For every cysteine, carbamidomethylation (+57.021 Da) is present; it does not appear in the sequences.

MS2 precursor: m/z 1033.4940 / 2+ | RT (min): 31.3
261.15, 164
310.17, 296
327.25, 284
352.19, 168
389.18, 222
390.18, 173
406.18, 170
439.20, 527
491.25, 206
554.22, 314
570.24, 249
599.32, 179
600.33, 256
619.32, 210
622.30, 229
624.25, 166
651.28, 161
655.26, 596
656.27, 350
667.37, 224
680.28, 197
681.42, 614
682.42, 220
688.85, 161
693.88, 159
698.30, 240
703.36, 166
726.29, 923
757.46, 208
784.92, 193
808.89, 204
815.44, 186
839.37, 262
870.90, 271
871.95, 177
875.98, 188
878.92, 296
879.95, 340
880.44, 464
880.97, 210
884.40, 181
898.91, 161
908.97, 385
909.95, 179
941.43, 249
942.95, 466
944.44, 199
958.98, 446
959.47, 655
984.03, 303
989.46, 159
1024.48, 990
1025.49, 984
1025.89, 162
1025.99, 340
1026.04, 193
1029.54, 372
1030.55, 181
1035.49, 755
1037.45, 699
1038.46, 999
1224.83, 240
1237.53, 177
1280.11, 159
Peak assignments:
1024.48  p-H2O²⁺
726.29  y7
1037.45  y10
681.42  b7
655.26  y6
439.20  y4
958.98  b19²⁺
1029.54  b10
879.95  b17²⁺
554.22  y5
310.17  b3-NH3
327.25  b3
839.37  y8
682.42  b7 isotope
884.40  b9-NH3
1030.55  b10 isotope
406.18  b4-H2O
Possible sequences:
  GRIPSAVGYQPTLATDMGTM	90%
Mass error: -11.5 ppm
Share of listed intensity explained: 36%
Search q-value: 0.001
Measured neutral mass: 2064.973 Da
Specificity: one end was not made by the enzyme
Stretches of unproven order: G1-I3, P4-V7, G8-Q10, P11-T12, G18-T19

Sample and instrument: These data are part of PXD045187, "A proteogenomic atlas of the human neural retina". The sample was obtained from Homo sapiens. Proteolysis: chymotrypsin. Instrument of acquisition: timsTOF Pro 2. Fragment m/z values are accurate only to about 0.5.